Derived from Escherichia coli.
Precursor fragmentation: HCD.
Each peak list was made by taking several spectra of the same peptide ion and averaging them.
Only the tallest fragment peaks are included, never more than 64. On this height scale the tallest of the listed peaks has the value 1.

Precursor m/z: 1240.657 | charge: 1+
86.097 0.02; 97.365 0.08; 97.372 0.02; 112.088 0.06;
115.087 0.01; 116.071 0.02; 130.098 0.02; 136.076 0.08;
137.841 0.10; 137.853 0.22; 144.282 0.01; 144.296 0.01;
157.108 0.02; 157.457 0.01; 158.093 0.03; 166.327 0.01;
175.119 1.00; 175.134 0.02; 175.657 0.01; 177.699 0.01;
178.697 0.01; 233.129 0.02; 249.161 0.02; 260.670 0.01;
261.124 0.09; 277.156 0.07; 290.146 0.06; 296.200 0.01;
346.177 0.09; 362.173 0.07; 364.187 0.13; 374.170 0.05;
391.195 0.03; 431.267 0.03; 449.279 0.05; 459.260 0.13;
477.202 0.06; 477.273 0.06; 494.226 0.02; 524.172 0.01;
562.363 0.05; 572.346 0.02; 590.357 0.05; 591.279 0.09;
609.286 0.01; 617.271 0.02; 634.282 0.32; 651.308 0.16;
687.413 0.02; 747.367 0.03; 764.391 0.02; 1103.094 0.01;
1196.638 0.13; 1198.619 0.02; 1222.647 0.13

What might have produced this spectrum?
1. YLSLLPYTDR (99%)

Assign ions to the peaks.
175.119 y1 +R, 290.146 y2 +D, 391.195 y3 +T, 651.308 y5 +PY, 764.391 y6 +L, 277.156 b2 +YL, 364.187 b3 +S, 477.273 b4 +L, 590.357 b5 +L, 687.413 b6 +P, 157.108 y1-H2O, 634.282 y5-NH3, 747.367 y6-NH3, 572.346 b5-H2O, 249.161 a2, 449.279 a4, 562.363 a5, 1222.647 precursor-H2O, 233.129 PY-CO internal, 261.124 PY internal, 362.173 PYT internal, 477.202 PYTD internal, 86.097 Imm-L/I, 112.088 Imm-R-NH3, 136.076 Imm-Y

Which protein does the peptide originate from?
Small ribosomal subunit protein bS18 (rpsR, P0A7T7), residues 64 to 73.

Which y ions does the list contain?
y1, y2, y3, y5 and y6.